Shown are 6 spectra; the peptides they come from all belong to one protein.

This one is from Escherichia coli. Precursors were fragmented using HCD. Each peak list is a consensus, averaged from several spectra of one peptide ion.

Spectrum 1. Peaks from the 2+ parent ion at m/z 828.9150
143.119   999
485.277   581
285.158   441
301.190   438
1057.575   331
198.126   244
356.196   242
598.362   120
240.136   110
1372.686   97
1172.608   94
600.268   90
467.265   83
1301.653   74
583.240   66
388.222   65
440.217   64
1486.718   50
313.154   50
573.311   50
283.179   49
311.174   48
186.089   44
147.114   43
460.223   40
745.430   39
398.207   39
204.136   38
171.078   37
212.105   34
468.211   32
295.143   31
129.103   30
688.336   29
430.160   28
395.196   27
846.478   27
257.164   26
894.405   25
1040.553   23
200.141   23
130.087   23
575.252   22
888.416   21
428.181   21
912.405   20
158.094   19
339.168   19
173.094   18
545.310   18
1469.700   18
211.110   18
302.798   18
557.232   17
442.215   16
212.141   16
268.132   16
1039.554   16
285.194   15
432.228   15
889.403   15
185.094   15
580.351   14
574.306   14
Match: [Carbamidomethyl]-INAEDPNTFLPSPGK, confident
Peak identities: 129.10 -> y1-H2O, 130.09 -> y1-NH3, 143.12 -> a1, 147.11 -> y1, 158.09 -> NA-CO internal, 185.09 -> PS internal, 186.09 -> NA internal, 204.14 -> y2, 212.11 -> PN internal, 257.16 -> a2, 268.13 -> b2-NH3, 283.18 -> y3-H2O, 285.16 -> b2, 295.14 -> PNT-H2O internal, 301.19 -> y3, 313.15 -> PNT internal, 339.17 -> b3-NH3, 356.20 -> b3, 388.22 -> y4, 428.18 -> DPNT internal, 430.16 -> NAED internal, 460.22 -> PNTF internal, 467.27 -> y5-H2O, 468.21 -> b4-NH3, 485.28 -> y5, 573.31 -> PNTFL internal, 574.31 -> PNTFL internal isotope, 580.35 -> y6-H2O, 583.24 -> b5-NH3, 598.36 -> y6, 600.27 -> b5, 745.43 -> y7, 846.48 -> y8, 894.41 -> b8-H2O, 912.41 -> b8, 1040.55 -> y10-NH3, 1057.58 -> y10, 1172.61 -> y11, 1301.65 -> y12, 1372.69 -> y13, 1469.70 -> y14-NH3, 1486.72 -> y14

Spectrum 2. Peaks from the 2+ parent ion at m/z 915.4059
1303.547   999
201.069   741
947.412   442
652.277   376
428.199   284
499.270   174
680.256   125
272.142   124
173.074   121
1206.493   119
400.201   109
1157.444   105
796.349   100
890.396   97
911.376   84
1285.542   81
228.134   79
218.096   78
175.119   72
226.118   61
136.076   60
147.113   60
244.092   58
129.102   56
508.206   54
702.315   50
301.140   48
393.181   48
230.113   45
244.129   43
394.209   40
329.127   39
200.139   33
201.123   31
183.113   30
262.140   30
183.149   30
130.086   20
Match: AGVPCVPGSDGPLGDDMDK, confident
Peak identities: 129.10 -> y1-H2O, 130.09 -> y1-NH3, 147.11 -> y1, 173.07 -> PC-CO internal, 200.14 -> a3, 201.07 -> PC internal, 228.13 -> b3, 244.13 -> y2-H2O, 262.14 -> y2, 393.18 -> y3, 400.20 -> a5, 428.20 -> b5, 508.21 -> y4, 652.28 -> y13 2+, 680.26 -> y6, 890.40 -> y8, 947.41 -> y9, 1206.49 -> y12, 1285.54 -> y13-H2O, 1303.55 -> y13

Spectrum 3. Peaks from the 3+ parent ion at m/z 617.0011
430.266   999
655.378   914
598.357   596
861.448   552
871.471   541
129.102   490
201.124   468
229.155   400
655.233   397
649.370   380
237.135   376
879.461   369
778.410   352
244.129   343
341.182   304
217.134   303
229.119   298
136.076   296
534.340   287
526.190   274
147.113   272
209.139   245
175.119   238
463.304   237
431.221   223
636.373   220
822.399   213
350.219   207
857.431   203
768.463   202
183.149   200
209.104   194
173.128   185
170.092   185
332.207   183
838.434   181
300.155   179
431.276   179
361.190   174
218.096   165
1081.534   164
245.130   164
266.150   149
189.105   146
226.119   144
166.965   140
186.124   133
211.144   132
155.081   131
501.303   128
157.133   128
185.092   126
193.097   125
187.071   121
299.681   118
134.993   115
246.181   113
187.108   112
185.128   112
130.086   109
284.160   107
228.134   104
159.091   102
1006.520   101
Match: HVLLADETVCIGPAPSVK, confident
Peak identities: 129.10 -> y1-H2O, 130.09 -> y1-NH3, 147.11 -> y1, 155.08 -> GP internal, 157.13 -> LA-CO internal, 173.13 -> TV-CO internal, 185.09 -> PS internal, 185.13 -> LA internal, 187.07 -> AD internal, 187.11 -> SV internal, 201.12 -> TV internal, 209.14 -> a2, 226.12 -> GPA internal, 229.16 -> y2-NH3, 237.14 -> b2, 246.18 -> y2, 266.15 -> PAP internal, 284.16 -> PSV internal, 299.68 -> y6 2+, 300.16 -> LAD internal, 332.21 -> b3-H2O, 350.22 -> b3, 430.27 -> y4, 431.28 -> y4 isotope, 463.30 -> b4, 501.30 -> y5, 534.34 -> b5, 598.36 -> y6, 649.37 -> b6, 655.38 -> y7, 768.46 -> y8, 778.41 -> b7, 861.45 -> b8-H2O, 871.47 -> y9, 879.46 -> b8, 1081.53 -> b10

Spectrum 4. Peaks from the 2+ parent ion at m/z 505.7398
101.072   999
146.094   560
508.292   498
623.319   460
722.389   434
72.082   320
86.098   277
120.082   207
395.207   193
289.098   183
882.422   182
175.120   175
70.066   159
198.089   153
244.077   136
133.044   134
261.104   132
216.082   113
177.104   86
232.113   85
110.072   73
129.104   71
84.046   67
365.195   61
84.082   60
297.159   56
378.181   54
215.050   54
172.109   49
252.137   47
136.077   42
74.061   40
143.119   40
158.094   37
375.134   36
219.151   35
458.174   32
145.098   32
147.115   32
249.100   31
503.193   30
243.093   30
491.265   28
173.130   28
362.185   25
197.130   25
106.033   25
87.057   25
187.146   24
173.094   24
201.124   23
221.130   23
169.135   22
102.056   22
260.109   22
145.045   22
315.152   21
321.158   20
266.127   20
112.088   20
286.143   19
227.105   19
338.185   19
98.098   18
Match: [Carbamidomethyl]-AC[Carbamidomethyl]VDIGYR, confident
Peak identities: 72.08 -> immonium V, 86.10 -> immonium L/I, 101.07 -> a1, 112.09 -> immonium R-NH3, 133.04 -> immonium C(cam), 136.08 -> immonium Y, 158.09 -> y1-NH3, 175.12 -> y1, 232.11 -> C[Carbamidomethyl]V-CO internal, 260.11 -> C[Carbamidomethyl]V internal, 261.10 -> a2, 286.14 -> DIG internal, 289.10 -> b2, 321.16 -> y2-NH3, 338.19 -> y2, 375.13 -> C[Carbamidomethyl]VD internal, 378.18 -> y3-NH3, 395.21 -> y3, 491.27 -> y4-NH3, 503.19 -> b4, 508.29 -> y4, 623.32 -> y5, 722.39 -> y6, 882.42 -> y7

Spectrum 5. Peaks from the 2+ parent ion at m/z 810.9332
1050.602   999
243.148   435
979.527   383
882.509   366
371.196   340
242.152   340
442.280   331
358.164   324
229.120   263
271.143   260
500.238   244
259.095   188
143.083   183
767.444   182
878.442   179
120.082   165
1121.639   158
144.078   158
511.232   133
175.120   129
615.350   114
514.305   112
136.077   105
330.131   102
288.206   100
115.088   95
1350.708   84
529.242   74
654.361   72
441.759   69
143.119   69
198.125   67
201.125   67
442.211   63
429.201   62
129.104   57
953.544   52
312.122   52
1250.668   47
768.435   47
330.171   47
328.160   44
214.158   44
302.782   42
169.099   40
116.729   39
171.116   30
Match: [Carbamyl]-VVEEAPAPGITPELR, confident
Peak identities: 115.09 -> a1, 143.08 -> b1, 143.12 -> GI-CO internal, 169.10 -> AP internal, 171.12 -> GI internal, 175.12 -> y1, 201.13 -> VE-CO internal, 214.16 -> a2, 229.12 -> VE internal, 242.15 -> b2, 259.10 -> EE internal, 288.21 -> y2, 312.12 -> EEA-H2O internal, 330.13 -> EEA internal, 358.16 -> VEE internal, 371.20 -> b3, 429.20 -> VEEA internal, 441.76 -> y8 2+, 500.24 -> b4, 514.31 -> y4, 615.35 -> y5, 767.44 -> y7-H2O, 768.44 -> y7-NH3, 882.51 -> y8, 953.54 -> y9, 1050.60 -> y10, 1121.64 -> y11

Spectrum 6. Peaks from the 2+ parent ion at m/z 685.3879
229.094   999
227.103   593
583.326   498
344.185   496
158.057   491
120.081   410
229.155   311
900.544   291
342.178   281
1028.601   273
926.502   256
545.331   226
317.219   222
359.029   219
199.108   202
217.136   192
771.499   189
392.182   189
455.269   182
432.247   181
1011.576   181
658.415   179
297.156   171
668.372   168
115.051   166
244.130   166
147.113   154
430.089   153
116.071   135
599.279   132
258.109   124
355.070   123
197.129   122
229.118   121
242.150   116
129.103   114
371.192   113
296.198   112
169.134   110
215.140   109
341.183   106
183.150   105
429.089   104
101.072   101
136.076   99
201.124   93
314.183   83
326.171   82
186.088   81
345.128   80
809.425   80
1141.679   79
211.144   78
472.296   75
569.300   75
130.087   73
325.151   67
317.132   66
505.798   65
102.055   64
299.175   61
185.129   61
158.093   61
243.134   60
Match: [Carbamyl]-NALQELIIDGIK, confident
Peak identities: 101.07 -> immonium Q, 102.06 -> immonium E, 129.10 -> y1-H2O, 130.09 -> y1-NH3, 147.11 -> y1, 158.06 -> b1, 229.09 -> b2, 314.18 -> a3, 317.22 -> y3, 325.15 -> b3-NH3, 342.18 -> b3, 371.19 -> LQE internal, 432.25 -> y4, 505.80 -> y9-H2O 2+, 545.33 -> y5, 599.28 -> b5, 658.42 -> y6, 771.50 -> y7, 900.54 -> y8, 1011.58 -> y9-NH3, 1028.60 -> y9, 1141.68 -> y10

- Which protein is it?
  Biotin carboxylase (accC, P24182).

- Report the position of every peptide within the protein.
  HVLLADETVCIGPAPSVK (41-58), AGVPCVPGSDGPLGDDMDK (126-144), VVEEAPAPGITPELR (239-253), ACVDIGYR (263-270), INAEDPNTFLPSPGK (339-353), NALQELIIDGIK (404-415).

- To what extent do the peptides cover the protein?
  Residues covered: 87; residues in the protein: 449; coverage: 19%.